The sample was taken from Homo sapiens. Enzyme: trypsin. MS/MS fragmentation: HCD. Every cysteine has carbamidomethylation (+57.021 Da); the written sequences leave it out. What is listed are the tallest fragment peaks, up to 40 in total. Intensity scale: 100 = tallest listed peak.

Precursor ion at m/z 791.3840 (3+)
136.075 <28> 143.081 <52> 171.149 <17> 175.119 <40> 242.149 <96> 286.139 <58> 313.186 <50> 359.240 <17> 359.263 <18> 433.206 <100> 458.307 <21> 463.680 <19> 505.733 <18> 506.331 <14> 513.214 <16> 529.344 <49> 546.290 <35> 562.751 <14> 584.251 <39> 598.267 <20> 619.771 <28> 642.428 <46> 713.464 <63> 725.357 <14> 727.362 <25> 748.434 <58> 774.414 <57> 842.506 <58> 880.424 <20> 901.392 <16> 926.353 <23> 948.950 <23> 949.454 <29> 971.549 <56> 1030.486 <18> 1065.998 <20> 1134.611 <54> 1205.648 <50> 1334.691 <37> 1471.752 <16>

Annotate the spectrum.
mz,ion
175.119,y1
359.240,y3
458.307,y4
529.344,y5
642.428,y6
713.464,y7
842.506,y8
971.549,y9
1134.611,y10
1205.648,y11
1334.691,y12
1471.752,y13
880.424,y15++
948.950,y16++
1030.486,y17++
1065.998,y18++
143.081,b1
242.149,b2
313.186,b3
901.392,b7
584.251,b9++
619.771,b10++
136.075,immonium Y
949.454,y16++ M+1

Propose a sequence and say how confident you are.
#1 [Carbamyl]-VVAYHCQHEAYEEALAVLAR (confidence 99%)

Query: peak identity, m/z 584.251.
Peak m/z 584.251 -> b9++: the first 9 residues (VVAYHCQHE), charge 2+.

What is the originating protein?
Vacuolar protein sorting-associated protein 18 homolog (VPS18, Q9P253), residues 569 to 588.